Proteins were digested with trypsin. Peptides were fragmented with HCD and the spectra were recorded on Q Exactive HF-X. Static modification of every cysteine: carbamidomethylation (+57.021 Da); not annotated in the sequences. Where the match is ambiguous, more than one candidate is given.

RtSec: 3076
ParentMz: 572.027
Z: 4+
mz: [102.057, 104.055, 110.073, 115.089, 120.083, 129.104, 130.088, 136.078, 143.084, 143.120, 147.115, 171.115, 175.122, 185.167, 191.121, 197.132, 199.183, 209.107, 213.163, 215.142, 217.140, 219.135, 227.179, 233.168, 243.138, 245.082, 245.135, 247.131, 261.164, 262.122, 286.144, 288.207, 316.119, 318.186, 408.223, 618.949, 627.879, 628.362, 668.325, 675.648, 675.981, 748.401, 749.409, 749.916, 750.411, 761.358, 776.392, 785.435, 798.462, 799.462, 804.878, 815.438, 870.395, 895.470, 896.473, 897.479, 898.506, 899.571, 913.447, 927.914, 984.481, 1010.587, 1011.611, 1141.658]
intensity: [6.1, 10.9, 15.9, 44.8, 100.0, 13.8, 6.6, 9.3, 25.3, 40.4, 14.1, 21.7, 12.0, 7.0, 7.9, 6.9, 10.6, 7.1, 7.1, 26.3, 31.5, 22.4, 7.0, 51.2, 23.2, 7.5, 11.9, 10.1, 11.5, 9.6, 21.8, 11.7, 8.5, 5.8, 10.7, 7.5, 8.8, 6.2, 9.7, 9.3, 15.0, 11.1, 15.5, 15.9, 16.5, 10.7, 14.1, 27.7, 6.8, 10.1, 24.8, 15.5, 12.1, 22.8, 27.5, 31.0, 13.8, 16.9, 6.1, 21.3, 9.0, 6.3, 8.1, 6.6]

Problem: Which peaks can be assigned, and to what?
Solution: 102.06 -> Imm-E; 104.06 -> Imm-M; 110.07 -> Imm-H; 120.08 -> Imm-F; 175.12 -> y1; 233.17 -> a2; 261.16 -> b2; 286.14 -> internal GLD; 288.21 -> y2; 318.19 -> b3; 618.95 -> y16³⁺; 668.33 -> y11²⁺; 675.65 -> y18³⁺; 675.98 -> y18³⁺ 13C; 761.36 -> y13²⁺; 776.39 -> y6; 804.88 -> y14²⁺; 870.40 -> b16²⁺; 913.45 -> y7; 927.91 -> y16²⁺; 984.48 -> y8

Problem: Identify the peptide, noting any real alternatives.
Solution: LFGLDMSGEHDVAHTEEELR (0.99)

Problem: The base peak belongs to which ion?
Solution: The identity of the m/z 120.083 peak is Imm-F: the immonium ion of phenylalanine.